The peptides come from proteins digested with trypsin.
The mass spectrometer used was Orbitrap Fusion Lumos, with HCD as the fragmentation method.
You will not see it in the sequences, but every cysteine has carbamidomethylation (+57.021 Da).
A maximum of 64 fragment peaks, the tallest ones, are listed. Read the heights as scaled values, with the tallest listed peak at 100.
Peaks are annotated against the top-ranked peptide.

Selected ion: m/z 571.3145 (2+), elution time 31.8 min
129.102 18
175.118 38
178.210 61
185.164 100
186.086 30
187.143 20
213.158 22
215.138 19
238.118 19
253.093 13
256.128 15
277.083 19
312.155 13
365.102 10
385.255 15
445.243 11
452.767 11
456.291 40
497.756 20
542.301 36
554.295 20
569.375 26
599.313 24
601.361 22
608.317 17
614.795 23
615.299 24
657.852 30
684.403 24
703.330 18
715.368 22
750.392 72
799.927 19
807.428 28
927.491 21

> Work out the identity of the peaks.
175.12 -> y1+ | 187.14 -> a2+ | 215.14 -> b2+ | 312.16 -> b3-NH3+ | 385.26 -> y3+ | 456.29 -> y4+ | 569.38 -> y5+ | 684.40 -> y6+ | 927.49 -> y8+

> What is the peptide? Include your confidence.
LTNEDLAPLR
Assignment confidence: 0.99
Other candidates: none found

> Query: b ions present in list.
b2.

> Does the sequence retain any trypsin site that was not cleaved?
No, none.